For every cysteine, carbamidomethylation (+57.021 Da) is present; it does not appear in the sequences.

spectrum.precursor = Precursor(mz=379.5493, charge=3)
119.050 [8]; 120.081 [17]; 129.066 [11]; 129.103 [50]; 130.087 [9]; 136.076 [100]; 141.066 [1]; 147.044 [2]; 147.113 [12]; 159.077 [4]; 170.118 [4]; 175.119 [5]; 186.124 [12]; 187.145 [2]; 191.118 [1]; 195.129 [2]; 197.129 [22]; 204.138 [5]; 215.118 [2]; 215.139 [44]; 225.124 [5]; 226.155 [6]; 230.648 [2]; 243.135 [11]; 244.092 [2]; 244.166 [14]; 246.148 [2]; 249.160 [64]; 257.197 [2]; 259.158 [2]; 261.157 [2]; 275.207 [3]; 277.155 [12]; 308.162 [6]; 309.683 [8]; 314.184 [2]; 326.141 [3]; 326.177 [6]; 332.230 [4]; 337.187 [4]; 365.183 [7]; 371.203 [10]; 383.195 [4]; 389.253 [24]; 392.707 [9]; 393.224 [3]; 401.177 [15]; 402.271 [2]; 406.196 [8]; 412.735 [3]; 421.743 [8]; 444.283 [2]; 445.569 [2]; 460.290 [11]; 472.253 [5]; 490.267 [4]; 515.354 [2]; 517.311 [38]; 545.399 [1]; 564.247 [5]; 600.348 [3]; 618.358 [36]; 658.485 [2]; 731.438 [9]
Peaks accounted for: y_1 +K (147.113), y_2 +K (275.207), y_3 +G (332.230), y_4 +G (389.253), y_4^2+ (195.129), y_5 +A (460.290), y_5^2+ (230.648), y_6 +G (517.311), y_6^2+ (259.158), y_7 +T (618.358), y_7^2+ (309.683), y_8 +I (731.438), b_2 +YI (277.155), b_3 +E (406.196), y_1-H2O (129.103), y_1-NH3 (130.087), y_2-H2O (257.197), y_7-H2O (600.348), y_9-H2O^2+ (421.743), a_2 (249.160), internal GA (129.066), internal TG-H2O (141.066), internal TG (159.077), internal GK (186.124), internal IT-CO (187.145), internal IT-H2O (197.129), internal IT (215.139), internal IE-H2O (225.124), internal IE (243.135), internal AGGK (314.184), Y immonium (136.076)
Match: YIEITGAGGKK
Assignment confidence: confident
PTMs: none
Calculated mass: 1135.6237 Da
Mass error: +2.1 ppm
From protein: Deoxynucleoside triphosphate triphosphohydrolase SAMHD1 (SAMHD1, Q9Y3Z3)
Protein positions: 396-406
Precursor neutral mass: 1135.626 Da

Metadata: Species sampled: Homo sapiens. The experiment used HCD for fragmentation.